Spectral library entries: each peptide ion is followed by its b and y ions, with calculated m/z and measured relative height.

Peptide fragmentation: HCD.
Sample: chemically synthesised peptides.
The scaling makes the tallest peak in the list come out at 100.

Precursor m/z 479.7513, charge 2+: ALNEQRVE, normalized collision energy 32
148.060 / 5 y1 | 185.128 / 17 b2 | 299.171 / 3 b3 | 403.230 / 8 y3 | 531.289 / 29 y4
660.331 / 21 y5 | 774.374 / 100 y6 | 887.458 / 7 y7

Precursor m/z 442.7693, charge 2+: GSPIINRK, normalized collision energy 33
145.061 / 7 b2 | 147.113 / 21 y1 | 242.114 / 2 b3 | 303.214 / 2 y2 | 322.216 / 3 y5²⁺
370.742 / 69 y6²⁺ | 414.259 / 12 y7²⁺ | 417.257 / 20 y3 | 530.341 / 100 y4 | 643.425 / 59 y5
740.478 / 32 y6

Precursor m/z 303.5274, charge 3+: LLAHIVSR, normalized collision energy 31
175.119 / 25 y1 | 227.175 / 2 b2 | 262.151 / 11 y2 | 306.185 / 80 y5²⁺ | 341.703 / 24 y6²⁺
361.219 / 64 y3 | 398.245 / 4 y7²⁺ | 435.271 / 2 b4 | 474.303 / 100 y4 | 611.362 / 20 y5
682.399 / 7 y6

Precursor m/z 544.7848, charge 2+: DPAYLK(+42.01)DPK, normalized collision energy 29
147.113 / 10 y1 | 213.087 / 39 b2 | 244.166 / 100 y2 | 284.124 / 64 b3 | 359.193 / 8 y3
447.187 / 21 b4 | 487.271 / 17 y8²⁺ | 529.298 / 31 y4 | 560.271 / 15 b5 | 642.382 / 57 y5
730.377 / 16 b6 | 805.445 / 69 y6 | 845.404 / 12 b7 | 876.483 / 41 y7